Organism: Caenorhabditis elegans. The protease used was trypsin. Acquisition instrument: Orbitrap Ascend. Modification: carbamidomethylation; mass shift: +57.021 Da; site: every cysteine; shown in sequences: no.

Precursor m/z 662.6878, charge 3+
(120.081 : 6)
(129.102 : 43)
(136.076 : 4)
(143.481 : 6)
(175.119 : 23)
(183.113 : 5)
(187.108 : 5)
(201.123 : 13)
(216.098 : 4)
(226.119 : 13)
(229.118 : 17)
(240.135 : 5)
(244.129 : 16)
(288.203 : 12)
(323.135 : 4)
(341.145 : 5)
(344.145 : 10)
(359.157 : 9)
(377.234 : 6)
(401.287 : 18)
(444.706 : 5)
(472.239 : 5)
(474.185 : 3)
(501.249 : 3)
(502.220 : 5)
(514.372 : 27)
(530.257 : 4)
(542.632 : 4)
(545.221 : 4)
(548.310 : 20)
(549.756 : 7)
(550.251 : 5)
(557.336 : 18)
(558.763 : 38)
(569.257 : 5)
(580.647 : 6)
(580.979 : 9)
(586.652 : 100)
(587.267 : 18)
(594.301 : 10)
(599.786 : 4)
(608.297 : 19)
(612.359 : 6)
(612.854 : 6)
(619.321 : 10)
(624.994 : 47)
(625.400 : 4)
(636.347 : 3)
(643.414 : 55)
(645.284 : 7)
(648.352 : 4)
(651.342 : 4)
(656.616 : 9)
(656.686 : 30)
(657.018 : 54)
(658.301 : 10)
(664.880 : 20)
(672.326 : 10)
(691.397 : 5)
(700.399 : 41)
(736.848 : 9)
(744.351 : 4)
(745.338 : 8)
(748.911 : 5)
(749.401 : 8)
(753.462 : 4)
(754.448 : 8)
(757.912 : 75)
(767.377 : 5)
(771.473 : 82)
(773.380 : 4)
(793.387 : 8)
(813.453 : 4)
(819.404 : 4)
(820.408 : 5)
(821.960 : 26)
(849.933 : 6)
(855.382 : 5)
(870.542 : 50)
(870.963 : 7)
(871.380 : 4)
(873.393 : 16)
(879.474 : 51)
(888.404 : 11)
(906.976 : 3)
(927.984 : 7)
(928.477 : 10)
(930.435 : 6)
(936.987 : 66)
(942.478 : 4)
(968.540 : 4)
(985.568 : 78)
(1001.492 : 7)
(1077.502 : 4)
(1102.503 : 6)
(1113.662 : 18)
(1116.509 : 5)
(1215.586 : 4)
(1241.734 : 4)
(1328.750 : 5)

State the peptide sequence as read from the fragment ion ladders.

The precursor's neutral mass is 1985.042 Da, given m/z 662.6878 and charge 3+.

Start at 19.018 (water plus a proton) and follow the y series from the C-terminus:
y1 175.119: +156.101 = R
y2 288.203: +113.084 = L/I
y3 401.287: +113.084 = L/I
y4 514.372: +113.085 = L/I
y5 643.414: +129.042 = E
y6 771.473: +128.059 = Q
y7 870.542: +99.069 = V
y8 985.568: +115.026 = D
y9 1113.662: +128.094 = K
y11 1328.750: +215.088 = a gap that may be N + T, or Q + S (this step gives no order)
Delta (MH+ - last y): 657.30 = a gap (residues unknown)

Start at 1.007 (a proton) and follow the b series from the N-terminus:
b2 229.118: +228.111 = a gap that may be D + L/I, or E + V, or M + P (this step gives no order)
b3 344.145: +115.027 = D
b4 472.239: +128.094 = K
b5 587.267: +115.028 = D
b6 658.301: +71.034 = A
b7 745.338: +87.037 = S
b8 873.393: +128.055 = Q
b9 1001.492: +128.099 = K
b10 1116.509: +115.017 = D
b11 1215.586: +99.077 = V

From these steps alone: (228.111 Da)DKDASQKDVQELLLR. I and L are not distinguished.

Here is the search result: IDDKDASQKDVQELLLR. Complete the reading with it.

ID weighs 228.111, for the gap of 228.111.
Whole peptide: calculated 1985.043 Da, measured 1985.042.

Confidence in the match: 99%
Identified fragments: 586.652 y15 3+ | 771.473 y6 | 985.568 y8 | 757.912 y13 2+ | 936.987 y16 2+ | 643.414 y5 | 657.018 prec-NH3 3+ | 879.474 y15 2+ | 870.542 y7 | 624.994 y16 3+ | 700.399 y12 2+ | 558.763 b10 2+ | 656.686 prec-H2O 3+ | 514.372 y4 | 821.960 y14 2+ | 175.119 y1 | 548.310 y14 3+ | 664.880 y11 2+ | 608.297 b11 2+ | 401.287 y3 | 557.336 y9 2+ | 1113.662 y9 | 587.267 b5 | 229.118 b2 | 873.393 b8 | 244.129 internal-DK | 201.123 a2 | 288.203 y2 | 928.477 y16-NH3 2+ | 658.301 b6 | 672.326 b12 2+ | 344.145 b3 | 359.157 internal-DDK | 736.848 b13 2+ | 754.448 y6-NH3 | 793.387 b14 2+ | 745.338 b7 | 749.401 y13-NH3 2+ | 549.756 b10-H2O 2+ | 1001.492 b9 | 927.984 y16-H2O 2+ | 870.963 y15-NH3 2+ | 377.234 y6-H2O 2+ | 612.359 y10-H2O 2+ | 612.854 y10-NH3 2+ | 849.933 b15 2+ | 855.382 b8-H2O | 550.251 b10-NH3 2+ | 1328.750 y11 | 1116.509 b10 | 691.397 y12-H2O 2+ | 569.257 b5-H2O | 748.911 y13-H2O 2+ | 472.239 b4 | 968.540 y8-NH3 | 216.098 internal-SQ | 1215.586 b11 | 813.453 y14-NH3 2+ | 599.786 b11-NH3 2+ | 753.462 y6-H2O | 625.400 y5-H2O | 474.185 internal-DDKD | 501.249 b9 2+